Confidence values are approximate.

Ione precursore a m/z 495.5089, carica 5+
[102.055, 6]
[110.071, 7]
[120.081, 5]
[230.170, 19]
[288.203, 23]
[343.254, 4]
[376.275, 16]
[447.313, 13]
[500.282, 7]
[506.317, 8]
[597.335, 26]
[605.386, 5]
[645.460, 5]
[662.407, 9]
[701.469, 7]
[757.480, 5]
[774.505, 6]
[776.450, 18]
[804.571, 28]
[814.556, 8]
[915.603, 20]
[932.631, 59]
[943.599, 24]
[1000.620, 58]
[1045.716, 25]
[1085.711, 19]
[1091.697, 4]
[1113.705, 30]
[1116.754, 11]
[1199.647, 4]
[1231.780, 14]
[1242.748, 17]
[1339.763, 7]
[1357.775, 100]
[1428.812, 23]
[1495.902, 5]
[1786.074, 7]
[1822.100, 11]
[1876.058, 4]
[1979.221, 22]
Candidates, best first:
* [TMT6plex]-NK[TMT6plex]LEGLEDALQK[TMT6plex]AK[TMT6plex] [0.99]
Formula: C99[13C]16H197N23[15N]4O31 | Monoisotopic mass: 2472.5087 Da | Intensity explained: 73% | Cleavages seen: 12 of 13 | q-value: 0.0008 | Neutral mass: 2472.508 Da | Order not shown by the fragments: N1-K2
Fragment matches:
ion	m/z
E immonium	102.055
tag ion	230.170
y1	376.275
y2	447.313
b2	701.469
y3	804.571
b3	814.556
y4-NH3	915.603
y4	932.631
b4	943.599
b5	1000.620
y5	1045.716
a6	1085.711
b6	1113.705
y6	1116.754
y7	1231.780
b7	1242.748
b8-H2O	1339.763
b8	1357.775
b9	1428.812

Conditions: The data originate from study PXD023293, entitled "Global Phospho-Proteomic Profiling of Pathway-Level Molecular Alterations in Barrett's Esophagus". Species: Homo sapiens. Sample conditions: material: esophageal biopsy; multiplexed: Barrett's esophagus, paired adjacent normal and non-Barrett's control biopsies. The protein sample was treated with trypsin for digestion. For these measurements the instrument was Q Exactive HF-X. The software merged each recognised isotope cluster into one peak at charge 1.